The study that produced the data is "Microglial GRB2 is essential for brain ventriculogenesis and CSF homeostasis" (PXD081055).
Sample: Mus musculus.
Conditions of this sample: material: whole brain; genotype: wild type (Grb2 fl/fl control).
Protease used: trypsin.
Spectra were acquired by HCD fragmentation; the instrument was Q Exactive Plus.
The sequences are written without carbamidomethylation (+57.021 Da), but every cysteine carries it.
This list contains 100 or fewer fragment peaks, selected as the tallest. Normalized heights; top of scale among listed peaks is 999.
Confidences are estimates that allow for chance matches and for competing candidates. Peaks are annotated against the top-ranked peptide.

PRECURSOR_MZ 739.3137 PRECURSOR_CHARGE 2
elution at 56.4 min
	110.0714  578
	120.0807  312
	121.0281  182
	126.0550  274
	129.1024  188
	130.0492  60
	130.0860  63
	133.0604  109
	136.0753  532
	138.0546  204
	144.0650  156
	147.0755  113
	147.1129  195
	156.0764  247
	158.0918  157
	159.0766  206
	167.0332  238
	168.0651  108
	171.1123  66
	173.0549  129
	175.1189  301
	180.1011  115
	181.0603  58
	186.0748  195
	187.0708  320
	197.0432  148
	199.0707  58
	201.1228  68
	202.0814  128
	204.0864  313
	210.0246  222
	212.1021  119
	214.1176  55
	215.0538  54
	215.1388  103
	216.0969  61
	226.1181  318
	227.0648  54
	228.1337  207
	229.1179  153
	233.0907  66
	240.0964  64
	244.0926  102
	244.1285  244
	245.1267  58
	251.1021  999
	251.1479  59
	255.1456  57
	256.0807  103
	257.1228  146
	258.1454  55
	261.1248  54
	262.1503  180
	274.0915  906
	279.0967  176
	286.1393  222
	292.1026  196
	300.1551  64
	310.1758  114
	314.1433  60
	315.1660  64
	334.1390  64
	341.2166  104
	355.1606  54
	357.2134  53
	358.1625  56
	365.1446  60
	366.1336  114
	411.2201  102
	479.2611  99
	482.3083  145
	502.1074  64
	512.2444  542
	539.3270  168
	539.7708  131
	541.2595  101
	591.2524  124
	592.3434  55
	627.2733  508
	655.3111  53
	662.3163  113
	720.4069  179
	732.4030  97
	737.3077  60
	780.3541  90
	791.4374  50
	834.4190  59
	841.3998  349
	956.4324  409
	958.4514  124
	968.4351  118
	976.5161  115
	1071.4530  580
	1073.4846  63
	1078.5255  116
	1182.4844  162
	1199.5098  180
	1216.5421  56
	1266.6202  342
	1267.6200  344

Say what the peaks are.
175.1189 y1 +R
262.1503 y2 +S
512.2444 y4 +SY
627.2733 y5 +D
841.3998 y7 +TL
956.4324 y8 +D
1071.4530 y9 +D
1199.5098 y10 +Q
279.0967 b2 +DY
158.0918 y1-NH3
245.1267 y2-NH3
1182.4844 y10-NH3
591.2524 y10-H2O^2+
251.1021 a2
136.0753 immonium Y

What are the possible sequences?
DYQDDTLDSYSR - high

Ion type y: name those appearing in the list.
y1, y2, y4, y5, y7, y8, y9 and y10.

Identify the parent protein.
YLP motif-containing protein 1 (Ylpm1, D3YWX2), residues 1228 to 1239.

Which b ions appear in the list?
b2.

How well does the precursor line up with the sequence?
Theory gives m/z 739.3075; the error is then +8.4 ppm.